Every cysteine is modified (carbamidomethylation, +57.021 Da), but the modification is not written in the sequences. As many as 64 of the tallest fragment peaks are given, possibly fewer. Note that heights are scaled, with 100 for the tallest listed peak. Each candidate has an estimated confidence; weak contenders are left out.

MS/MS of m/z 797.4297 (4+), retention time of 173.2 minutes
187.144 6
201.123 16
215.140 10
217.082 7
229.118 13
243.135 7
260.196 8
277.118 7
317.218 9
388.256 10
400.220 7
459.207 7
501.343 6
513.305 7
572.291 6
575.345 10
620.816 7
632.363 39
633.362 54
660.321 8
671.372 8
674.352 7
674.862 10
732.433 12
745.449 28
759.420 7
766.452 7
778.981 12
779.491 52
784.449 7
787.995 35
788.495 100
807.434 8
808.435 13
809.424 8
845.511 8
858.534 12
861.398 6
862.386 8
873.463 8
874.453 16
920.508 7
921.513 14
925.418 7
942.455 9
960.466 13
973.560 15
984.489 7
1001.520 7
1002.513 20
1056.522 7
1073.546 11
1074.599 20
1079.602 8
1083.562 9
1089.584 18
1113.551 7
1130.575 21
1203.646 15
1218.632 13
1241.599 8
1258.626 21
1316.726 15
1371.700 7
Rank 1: LTAQVASLTSELTTLNATIQQQDQ[+0.9840]ELAGLK (very likely, 85%)
PTMs: deamidation on Q24
Molecular formula: C136H232N36O51
Theoretical neutral mass: 3185.6667 Da
Precursor error: +7.2 ppm
Source protein: Nuclear mitotic apparatus protein 1 (NUMA1, Q14980)
Identified fragments: 260.196 y2 +LK | 317.218 y3 +G | 388.256 y4 +A | 501.343 y5 +L | 759.420 y7 +Q[+0.9840]E | 874.453 y8 +D | 1002.513 y9 +Q | 1130.575 y10 +Q | 1258.626 y11 +Q | 1371.700 y12 +I | 215.140 b2 +LT | 513.305 b5 +AQV | 671.372 b7 +AS | 784.449 b8 +L | 984.489 y9-H2O | 1113.551 y10-NH3 | 1241.599 y11-NH3 | 620.816 y11-H2O++ | 766.452 b8-H2O | 1083.562 b11-H2O | 187.144 a2 | 400.220 internal TAQV

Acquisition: The biological source of the sample is Homo sapiens. Recorded for this sample: run type: fraction series; material: cell lysate tryptic digest; method: 2D SCX-RP UHPLC-MS/MS, long gradients; fraction: SCX 10 mM salt step. The sample was digested using trypsin. Precursors were fragmented using HCD.